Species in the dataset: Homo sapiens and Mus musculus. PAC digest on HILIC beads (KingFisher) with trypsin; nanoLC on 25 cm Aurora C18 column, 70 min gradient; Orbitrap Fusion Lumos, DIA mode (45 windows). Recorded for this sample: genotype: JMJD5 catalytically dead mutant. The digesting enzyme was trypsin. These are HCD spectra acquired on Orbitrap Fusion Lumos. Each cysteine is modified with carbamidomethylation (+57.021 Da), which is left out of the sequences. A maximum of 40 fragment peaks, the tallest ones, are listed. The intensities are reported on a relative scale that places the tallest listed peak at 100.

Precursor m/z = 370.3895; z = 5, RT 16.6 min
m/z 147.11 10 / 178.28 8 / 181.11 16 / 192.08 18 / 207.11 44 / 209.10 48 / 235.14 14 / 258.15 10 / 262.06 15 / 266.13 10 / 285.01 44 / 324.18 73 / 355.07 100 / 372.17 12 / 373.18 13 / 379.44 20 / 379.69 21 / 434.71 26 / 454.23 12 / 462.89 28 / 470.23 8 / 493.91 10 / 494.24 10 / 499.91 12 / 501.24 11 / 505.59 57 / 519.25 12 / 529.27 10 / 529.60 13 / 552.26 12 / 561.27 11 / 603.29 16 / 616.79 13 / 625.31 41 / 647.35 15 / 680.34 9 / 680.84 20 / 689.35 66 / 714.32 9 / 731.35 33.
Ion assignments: y1+ = 147.11; a2+ = 235.14; y2-NH3+ = 258.15; y5++ = 324.18; internal-YAH = 372.17; internal-RTD = 373.18; internal-SREQ = 501.24; y12+++ = 505.59; y13+++ = 529.27; y13+++ isotope = 529.60; y5+ = 647.35; y11-H2O++ = 680.34; y11-NH3++ = 680.84; y11++ = 689.35
Suggested sequence: VYAHQMVRTDSREQK [0.90]
PTMs: none
Formula: C77H126N26O25S
Theoretical neutral mass: 1846.9108 Da
Mass error: +0.2 ppm
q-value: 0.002
Protein: DNA mismatch repair protein Mlh1 (MLH1, P40692)
Protein positions: 378-392
Species: Homo sapiens
Precursor neutral mass: 1846.911 Da
Order taken from the database: V1-Y2, Q5-D10, S11-Q14